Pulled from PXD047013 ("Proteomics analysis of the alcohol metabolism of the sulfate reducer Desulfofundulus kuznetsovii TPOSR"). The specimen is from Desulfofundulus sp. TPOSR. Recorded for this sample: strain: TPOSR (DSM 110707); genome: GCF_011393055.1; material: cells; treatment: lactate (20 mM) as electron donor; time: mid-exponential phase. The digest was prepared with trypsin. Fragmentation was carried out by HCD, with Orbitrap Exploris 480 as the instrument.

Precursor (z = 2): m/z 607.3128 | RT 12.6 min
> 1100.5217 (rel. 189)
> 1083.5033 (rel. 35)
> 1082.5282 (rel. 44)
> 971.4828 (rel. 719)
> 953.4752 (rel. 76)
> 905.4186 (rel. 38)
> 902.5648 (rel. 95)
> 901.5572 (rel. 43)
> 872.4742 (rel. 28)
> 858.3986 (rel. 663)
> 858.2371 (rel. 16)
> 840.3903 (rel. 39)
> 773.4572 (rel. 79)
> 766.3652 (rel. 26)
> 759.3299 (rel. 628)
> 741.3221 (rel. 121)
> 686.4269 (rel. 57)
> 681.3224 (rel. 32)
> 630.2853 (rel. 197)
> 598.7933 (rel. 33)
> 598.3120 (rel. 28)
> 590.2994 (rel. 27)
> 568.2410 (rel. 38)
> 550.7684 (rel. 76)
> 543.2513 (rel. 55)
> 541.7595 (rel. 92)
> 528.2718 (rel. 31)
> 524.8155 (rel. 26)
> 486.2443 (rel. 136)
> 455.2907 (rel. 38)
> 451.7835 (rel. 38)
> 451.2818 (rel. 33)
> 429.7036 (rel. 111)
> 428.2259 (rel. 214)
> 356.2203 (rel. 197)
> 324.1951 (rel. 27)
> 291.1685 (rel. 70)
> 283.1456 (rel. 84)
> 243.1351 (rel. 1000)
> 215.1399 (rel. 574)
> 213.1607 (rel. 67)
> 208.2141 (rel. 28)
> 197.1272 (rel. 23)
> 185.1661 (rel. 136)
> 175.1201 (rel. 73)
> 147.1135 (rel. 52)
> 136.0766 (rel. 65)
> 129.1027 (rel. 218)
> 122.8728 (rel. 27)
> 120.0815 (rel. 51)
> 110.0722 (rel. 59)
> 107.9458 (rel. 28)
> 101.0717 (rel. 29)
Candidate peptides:
  IEIVESDHGSK - fairly high
PTMs: none; Molecular formula: C51H84N14O20; Precursor mass error: +10.2 ppm; Explained intensity: 85%; Backbone bonds with an ion: 9 of 10; Protein: Branched-chain amino acid transport system substrate-binding protein (SAMN02745219_00112, A0A1M6ADM6); Residues: 86-96; Observed mass: 1212.611 Da; Order not fixed by the main ion series: G9-S10
Explained peaks: 147.11 [y1]; 291.17 [y3]; 428.23 [y4]; 543.25 [y5]; 630.29 [y6]; 759.33 [y7]; 858.40 [y8]; 429.70 [y8^2+]; 971.48 [y9]; 486.24 [y9^2+]; 1100.52 [y10]; 550.77 [y10^2+]; 243.14 [b2]; 356.22 [b3]; 455.29 [b4]; 129.10 [y1-H2O]; 741.32 [y7-H2O]; 840.39 [y8-H2O]; 953.48 [y9-H2O]; 1082.53 [y10-H2O]; 1083.50 [y10-NH3]; 541.76 [y10-H2O^2+]; 215.14 [a2]; 598.31 [p-H2O^2+]; 598.79 [p-NH3^2+]; 185.17 [internal IV-CO]; 213.16 [internal IV]; 110.07 [imm(H)]